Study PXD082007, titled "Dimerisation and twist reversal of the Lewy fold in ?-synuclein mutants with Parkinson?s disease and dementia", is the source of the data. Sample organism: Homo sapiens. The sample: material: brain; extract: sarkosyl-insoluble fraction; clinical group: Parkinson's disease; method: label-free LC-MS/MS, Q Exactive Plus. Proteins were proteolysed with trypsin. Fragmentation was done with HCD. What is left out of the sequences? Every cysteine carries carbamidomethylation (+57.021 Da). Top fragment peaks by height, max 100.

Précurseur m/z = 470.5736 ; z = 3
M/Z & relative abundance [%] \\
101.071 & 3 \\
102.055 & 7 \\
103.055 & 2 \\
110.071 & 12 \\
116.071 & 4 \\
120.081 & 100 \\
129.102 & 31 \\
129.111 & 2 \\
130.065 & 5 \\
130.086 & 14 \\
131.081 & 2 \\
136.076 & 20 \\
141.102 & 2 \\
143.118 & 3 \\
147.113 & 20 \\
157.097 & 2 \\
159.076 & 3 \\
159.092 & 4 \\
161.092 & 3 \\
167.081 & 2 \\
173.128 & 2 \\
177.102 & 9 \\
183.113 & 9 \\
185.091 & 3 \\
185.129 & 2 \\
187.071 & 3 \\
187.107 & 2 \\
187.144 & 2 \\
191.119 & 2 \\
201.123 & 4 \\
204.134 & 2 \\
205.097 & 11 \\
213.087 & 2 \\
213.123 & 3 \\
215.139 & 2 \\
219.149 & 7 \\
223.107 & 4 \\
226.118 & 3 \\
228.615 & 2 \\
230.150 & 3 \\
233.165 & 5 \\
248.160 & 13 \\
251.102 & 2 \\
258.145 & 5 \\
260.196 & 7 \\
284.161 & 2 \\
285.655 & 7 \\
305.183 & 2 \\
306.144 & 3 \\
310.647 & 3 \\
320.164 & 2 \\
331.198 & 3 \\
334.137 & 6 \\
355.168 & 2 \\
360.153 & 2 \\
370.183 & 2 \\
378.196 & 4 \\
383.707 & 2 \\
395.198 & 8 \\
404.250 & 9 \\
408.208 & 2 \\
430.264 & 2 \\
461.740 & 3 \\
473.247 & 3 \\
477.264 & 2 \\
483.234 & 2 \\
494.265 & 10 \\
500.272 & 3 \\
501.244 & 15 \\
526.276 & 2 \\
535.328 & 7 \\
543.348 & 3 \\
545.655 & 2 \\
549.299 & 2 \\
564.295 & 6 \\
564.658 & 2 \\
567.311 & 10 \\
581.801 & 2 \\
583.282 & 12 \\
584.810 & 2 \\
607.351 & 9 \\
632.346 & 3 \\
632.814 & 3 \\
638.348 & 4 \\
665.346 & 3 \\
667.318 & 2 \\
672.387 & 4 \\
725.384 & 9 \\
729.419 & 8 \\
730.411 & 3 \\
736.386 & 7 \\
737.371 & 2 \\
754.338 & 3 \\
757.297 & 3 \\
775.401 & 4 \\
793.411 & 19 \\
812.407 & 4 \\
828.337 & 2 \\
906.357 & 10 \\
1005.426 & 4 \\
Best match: KEGWPSSAYGVTK
Estimated confidence: 0.99
Formula: C64H96N16O20
Precursor mass error: +0.2 ppm
Bonds covered: 9 of 12
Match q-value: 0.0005
Protein's organism: Homo sapiens
Termini: one end was not made by the enzyme
Peaks accounted for:
Imm-E: 102.055
y2-17^2+: 116.071
y1-18: 129.102
y1-17: 130.086
Imm-Y: 136.076
y1: 147.113
Imm-W: 159.092
a2: 230.150
y2: 248.160
b2: 258.145
y5^2+: 284.161
y4: 404.250
a4: 473.247
b4-18: 483.234
b4: 501.244
y5-18: 549.299
y5: 567.311
y6: 638.348
b6-18: 667.318
y7: 725.384
y8: 812.407